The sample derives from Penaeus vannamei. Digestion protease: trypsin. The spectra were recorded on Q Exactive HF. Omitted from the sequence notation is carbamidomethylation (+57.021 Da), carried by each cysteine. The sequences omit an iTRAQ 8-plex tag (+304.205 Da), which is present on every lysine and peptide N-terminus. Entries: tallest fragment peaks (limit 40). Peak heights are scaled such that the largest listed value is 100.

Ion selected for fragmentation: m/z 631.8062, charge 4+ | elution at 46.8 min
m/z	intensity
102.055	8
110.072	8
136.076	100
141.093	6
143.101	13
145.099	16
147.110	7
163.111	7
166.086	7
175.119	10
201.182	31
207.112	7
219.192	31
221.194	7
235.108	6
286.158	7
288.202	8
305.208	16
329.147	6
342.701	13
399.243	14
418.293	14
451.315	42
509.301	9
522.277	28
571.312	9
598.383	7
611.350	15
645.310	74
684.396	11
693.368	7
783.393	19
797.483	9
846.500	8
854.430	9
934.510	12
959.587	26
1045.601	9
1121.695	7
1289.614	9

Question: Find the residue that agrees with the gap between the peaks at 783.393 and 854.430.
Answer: That is a gap of 71.037, so it matches alanine (A) (residue mass 71.037).

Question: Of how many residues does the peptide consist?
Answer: Number of residues: 16.

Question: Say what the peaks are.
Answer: {"102.055": "imm. E", "110.072": "imm. H", "136.076": "imm. Y", "207.112": "AY-CO internal", "235.108": "AY internal", "286.158": "b2²⁺", "342.701": "b3²⁺", "399.243": "b4²⁺", "451.315": "y1", "522.277": "b6²⁺", "571.312": "b2", "611.350": "y2", "645.310": "b8²⁺", "684.396": "b3", "783.393": "y4", "797.483": "b4", "854.430": "y5", "1289.614": "b8"}

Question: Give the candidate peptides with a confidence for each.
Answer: HEIIMDMDFAYAGDCK
Posterior probability: 99%

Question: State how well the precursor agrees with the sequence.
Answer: With a calculated m/z of 631.8087, the error comes to -4.0 ppm.

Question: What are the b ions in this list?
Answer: b2, b3, b4, b6 and b8.

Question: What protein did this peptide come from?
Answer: Extended synaptotagmin-like protein 2a (C7M84_018903, A0A3R7P7N6), residues 279 to 294.